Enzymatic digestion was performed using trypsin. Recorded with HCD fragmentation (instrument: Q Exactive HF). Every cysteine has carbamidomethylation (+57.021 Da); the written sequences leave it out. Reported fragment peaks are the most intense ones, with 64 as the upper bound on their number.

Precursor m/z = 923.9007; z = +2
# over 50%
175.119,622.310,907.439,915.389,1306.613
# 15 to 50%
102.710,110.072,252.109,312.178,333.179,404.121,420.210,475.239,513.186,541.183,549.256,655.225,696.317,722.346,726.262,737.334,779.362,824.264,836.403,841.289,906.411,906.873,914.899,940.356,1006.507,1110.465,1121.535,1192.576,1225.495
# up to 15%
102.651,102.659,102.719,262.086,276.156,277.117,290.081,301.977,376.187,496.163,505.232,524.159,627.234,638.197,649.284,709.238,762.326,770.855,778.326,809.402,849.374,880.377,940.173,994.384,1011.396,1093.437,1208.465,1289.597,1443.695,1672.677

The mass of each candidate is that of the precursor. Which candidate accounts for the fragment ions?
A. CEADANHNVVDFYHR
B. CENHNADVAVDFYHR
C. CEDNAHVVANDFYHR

B, sequence CENHNADVAVDFYHR.

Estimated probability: 99%
Explained peaks: 915.39 is precursor-NH3^2 | 622.31 is y4 | 907.44 is y7 | 1306.61 is y11 | 175.12 is y1 | 1006.51 is y8 | 1192.58 is y10 | 737.33 is y5 | 841.29 is b7 | 655.23 is b5 | 541.18 is b4 | 1121.54 is y9 | 513.19 is a4 | 914.90 is precursor-H2O^2 | 779.36 is y13^2 | 312.18 is y2 | 722.35 is y12^2 | 836.40 is y6 | 726.26 is b6 | 940.36 is b8 | 1225.50 is b11 | 252.11 is internal-NH | 475.24 is y3 | 824.26 is b7-NH3 | 404.12 is b3 | 110.07 is immonium H | 1110.47 is b10 | 290.08 is b2 | 638.20 is b5-NH3 | 1011.40 is b9 | 627.23 is a5 | 709.24 is b6-NH3 | 524.16 is b4-NH3 | 1672.68 is b14 | 1208.47 is b11-NH3 | 1289.60 is y11-NH3 | 770.86 is y13-NH3^2 | 1093.44 is b10-NH3 | 262.09 is a2